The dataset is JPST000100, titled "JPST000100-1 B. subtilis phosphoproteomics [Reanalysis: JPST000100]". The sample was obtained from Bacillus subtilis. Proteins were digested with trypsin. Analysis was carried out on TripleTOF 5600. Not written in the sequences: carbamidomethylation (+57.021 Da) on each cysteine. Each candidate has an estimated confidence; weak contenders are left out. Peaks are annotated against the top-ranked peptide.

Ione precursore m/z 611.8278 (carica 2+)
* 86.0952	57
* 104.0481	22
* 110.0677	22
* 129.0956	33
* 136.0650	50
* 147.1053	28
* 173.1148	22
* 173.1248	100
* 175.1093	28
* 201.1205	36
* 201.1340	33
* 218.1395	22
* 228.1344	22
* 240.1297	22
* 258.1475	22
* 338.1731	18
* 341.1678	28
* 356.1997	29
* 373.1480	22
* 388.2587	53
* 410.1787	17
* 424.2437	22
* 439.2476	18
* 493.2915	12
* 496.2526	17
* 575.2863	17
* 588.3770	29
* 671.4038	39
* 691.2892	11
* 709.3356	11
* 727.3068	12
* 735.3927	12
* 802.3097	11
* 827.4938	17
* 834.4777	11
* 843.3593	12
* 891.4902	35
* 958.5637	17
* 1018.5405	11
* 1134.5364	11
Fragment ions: [(86.10, "imm. L/I"), (201.12, "b2+"), (388.26, "y4+"), (588.38, "y6+"), (671.40, "y7-CH4SO+"), (735.39, "y7+"), (827.49, "y9-CH4SO+"), (834.48, "y8+"), (891.49, "y9+")]
Plausible peptides:
  SIMGVM[Oxidation]SLGIAK: almost certain
Mods: oxidation on M6
Molecular formula: C52H95N13O16S2
Precursor mass error: -4.1 ppm
Intensity explained: 28%
Bond coverage: 6 of 11
Protein: Phosphocarrier protein HPr (ptsH, P08877)
Precursor neutral mass: 1221.641 Da
Residues the ladder does not order: S1-I2, S7-L8, G9-K12